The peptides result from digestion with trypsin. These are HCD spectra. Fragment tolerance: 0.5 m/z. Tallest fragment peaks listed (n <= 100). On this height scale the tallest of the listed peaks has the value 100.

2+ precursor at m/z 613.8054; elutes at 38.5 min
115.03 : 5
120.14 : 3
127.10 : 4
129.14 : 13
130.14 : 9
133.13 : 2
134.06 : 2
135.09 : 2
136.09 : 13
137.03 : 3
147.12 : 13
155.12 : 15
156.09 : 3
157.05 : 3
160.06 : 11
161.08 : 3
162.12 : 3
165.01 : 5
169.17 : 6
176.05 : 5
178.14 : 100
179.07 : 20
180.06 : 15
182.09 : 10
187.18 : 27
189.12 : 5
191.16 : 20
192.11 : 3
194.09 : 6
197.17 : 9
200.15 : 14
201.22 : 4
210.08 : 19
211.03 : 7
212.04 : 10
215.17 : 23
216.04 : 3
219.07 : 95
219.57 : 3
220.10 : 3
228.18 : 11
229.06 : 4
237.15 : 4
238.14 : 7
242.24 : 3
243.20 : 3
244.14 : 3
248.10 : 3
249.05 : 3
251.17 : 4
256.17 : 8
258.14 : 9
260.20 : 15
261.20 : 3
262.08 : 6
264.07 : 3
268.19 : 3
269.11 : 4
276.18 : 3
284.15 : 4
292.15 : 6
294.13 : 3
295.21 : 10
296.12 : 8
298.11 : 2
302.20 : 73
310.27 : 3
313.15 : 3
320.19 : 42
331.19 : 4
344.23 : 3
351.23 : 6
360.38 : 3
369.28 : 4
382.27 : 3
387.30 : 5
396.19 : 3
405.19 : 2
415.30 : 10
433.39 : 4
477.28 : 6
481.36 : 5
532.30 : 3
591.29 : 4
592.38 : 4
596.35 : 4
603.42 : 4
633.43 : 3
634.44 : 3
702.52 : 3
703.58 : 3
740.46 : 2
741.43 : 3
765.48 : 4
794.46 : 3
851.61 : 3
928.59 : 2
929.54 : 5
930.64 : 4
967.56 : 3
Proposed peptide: unassigned